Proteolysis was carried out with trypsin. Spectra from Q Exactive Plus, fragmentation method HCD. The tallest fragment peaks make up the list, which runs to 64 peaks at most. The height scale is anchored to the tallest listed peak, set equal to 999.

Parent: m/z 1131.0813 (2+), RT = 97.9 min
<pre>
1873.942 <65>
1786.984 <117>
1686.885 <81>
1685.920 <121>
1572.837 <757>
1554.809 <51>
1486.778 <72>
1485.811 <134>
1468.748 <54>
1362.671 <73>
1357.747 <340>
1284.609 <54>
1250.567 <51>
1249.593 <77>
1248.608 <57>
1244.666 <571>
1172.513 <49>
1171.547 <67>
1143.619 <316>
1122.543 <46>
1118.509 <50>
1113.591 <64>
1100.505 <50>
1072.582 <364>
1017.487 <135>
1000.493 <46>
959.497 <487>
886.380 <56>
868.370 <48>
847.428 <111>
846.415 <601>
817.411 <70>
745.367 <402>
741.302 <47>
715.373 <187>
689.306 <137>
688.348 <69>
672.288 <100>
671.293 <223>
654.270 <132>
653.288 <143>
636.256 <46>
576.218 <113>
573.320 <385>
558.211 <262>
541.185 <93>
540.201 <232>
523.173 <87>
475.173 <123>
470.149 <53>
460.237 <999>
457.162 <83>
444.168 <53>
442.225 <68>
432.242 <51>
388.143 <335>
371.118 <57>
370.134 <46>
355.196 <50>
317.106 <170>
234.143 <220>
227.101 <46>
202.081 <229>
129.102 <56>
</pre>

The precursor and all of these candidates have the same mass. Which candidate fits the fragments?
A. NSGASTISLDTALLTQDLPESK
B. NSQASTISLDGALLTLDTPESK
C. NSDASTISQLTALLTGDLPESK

Answer: C
Looking at matched b and y ions, we get 6 for A, 5 for B and 21 for C.

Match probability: 99%
Interpreted peaks: 129.102 y1-H2O, 202.081 b2, 227.101 internal PE, 234.143 y2, 317.106 b3, 370.134 b4-H2O, 371.118 b4-NH3, 388.143 b4, 442.225 y4-H2O, 457.162 b5-H2O, 460.237 y4, 475.173 b5, 558.211 b6-H2O, 573.320 y5, 576.218 b6, 671.293 b7-H2O, 688.348 y6, 689.306 b7, 745.367 y7, 846.415 y8, 886.380 b9-H2O, 959.497 y9, 1017.487 b10, 1072.582 y10, 1100.505 b11-H2O, 1143.619 y11, 1171.547 b12-H2O, 1244.666 y12, 1357.747 y13, 1485.811 y14, 1572.837 y15, 1685.920 y16